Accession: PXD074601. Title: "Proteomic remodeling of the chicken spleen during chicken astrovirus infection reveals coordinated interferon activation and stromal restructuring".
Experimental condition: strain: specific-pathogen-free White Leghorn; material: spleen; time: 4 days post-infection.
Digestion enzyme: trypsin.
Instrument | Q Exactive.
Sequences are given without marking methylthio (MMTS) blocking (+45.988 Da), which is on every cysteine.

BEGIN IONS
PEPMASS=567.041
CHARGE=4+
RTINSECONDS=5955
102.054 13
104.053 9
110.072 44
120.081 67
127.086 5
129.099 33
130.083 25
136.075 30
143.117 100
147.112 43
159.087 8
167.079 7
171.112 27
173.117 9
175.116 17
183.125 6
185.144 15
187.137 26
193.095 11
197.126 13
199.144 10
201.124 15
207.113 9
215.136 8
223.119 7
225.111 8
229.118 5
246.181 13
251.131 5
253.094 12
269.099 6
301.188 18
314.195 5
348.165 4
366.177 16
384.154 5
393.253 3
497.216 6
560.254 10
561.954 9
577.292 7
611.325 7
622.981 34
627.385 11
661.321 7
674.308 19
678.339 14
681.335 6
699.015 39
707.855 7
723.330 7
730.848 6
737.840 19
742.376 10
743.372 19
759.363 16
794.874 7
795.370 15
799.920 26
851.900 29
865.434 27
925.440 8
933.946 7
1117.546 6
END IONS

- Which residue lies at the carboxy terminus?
  Lysine (K).

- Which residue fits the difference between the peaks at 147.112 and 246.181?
  A difference of 99.069 is observed; it matches valine (V), residue mass 99.068.

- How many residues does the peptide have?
  The peptide has 19 residues.

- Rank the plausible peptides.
  AVLDHMLAHREEDIQNFVK
P(correct): 0.99

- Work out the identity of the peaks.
  * 102.054 = E immonium
* 104.053 = M immonium
* 110.072 = H immonium
* 120.081 = F immonium
* 143.117 = a(2)
* 147.112 = y(1)
* 171.112 = b(2)
* 197.126 = y(3) 2+
* 201.124 = LD-CO internal
* 229.118 = LD internal
* 246.181 = y(2)
* 253.094 = DH internal
* 366.177 = LDH internal
* 393.253 = y(3)
* 497.216 = LDHM internal
* 577.292 = y(14) 3+
* 622.981 = y(15) 3+
* 661.321 = y(16) 3+
* 699.015 = y(17) 3+
* 707.855 = y(11) 2+
* 743.372 = y(12) 2+
* 759.363 = b(13) 2+
* 799.920 = y(13) 2+
* 865.434 = y(14) 2+

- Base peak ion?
  The signal at m/z 143.117 corresponds to a(2), namely the first 2 residues (AV), charge 1+, minus CO.

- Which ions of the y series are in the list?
  y1, y2, y3, y11, y12, y13, y14, y15, y16 and y17.

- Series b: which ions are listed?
  b2 and b13.